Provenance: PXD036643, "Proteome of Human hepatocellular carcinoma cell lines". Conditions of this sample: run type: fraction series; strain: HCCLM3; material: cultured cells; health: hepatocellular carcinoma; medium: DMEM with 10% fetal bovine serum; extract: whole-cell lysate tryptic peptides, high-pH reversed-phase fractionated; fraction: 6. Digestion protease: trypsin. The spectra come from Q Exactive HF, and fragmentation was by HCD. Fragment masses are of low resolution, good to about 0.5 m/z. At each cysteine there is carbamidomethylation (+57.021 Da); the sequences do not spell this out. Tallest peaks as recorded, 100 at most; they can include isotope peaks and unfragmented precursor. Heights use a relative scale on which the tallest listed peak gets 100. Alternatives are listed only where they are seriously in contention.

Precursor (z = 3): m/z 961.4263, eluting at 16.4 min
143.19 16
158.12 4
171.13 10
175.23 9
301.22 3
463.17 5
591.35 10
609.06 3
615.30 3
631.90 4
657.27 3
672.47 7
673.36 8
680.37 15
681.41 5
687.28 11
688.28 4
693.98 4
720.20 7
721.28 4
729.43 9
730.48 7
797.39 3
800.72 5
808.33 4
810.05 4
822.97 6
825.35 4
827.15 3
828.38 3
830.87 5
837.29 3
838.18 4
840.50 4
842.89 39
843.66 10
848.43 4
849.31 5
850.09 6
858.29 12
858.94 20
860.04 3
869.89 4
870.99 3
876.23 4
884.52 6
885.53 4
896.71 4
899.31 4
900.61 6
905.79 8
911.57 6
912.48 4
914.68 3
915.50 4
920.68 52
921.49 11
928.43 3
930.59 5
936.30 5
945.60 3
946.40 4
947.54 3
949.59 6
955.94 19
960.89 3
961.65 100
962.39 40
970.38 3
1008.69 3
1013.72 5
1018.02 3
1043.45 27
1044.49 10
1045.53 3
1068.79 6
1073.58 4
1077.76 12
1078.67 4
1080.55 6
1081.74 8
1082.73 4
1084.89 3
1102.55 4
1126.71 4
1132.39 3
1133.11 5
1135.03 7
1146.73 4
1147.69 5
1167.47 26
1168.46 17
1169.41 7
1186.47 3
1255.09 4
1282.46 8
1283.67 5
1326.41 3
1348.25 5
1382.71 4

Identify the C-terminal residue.
Arginine (R)

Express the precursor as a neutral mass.
Result 2881.257 Da; calc: (m/z − 1.00728) × 3.

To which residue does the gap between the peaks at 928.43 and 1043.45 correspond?
Taking the difference yields 115.02, in agreement with aspartate (D), residue mass 115.03.

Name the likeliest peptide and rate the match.
AVADTRDQADGSRASVDSGSSEEQGGSSR
P(correct): 99%

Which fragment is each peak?
175.23 = y1, 463.17 = y5, 591.35 = y6, 720.20 = y7, 849.31 = y8, 936.30 = y9, 1080.55 = y11, 1167.47 = y12, 1282.46 = y13, 848.43 = y17++, 920.68 = y19++, 1013.72 = y21++, 1077.76 = y22++, 1135.03 = y23++, 842.89 = y25+++, 171.13 = b2, 729.43 = b7, 928.43 = b9, 1043.45 = b10, 672.47 = b13++, 858.29 = b17++, 930.59 = b19++, 1146.73 = b23++, 158.12 = y1-NH3, 840.50 = b8-NH3, 143.19 = a2, 721.28 = y7 13C, 1044.49 = b10 13C, 1168.46 = y12 13C

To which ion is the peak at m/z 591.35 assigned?
m/z 591.35 is due to y6, that is, the last 6 residues (QGGSSR), charge 1+.

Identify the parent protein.
Polymeric immunoglobulin receptor (PIGR, P01833), residues 610 to 638.

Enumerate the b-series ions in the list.
b2, b7, b9, b10, b13, b17, b19 and b23.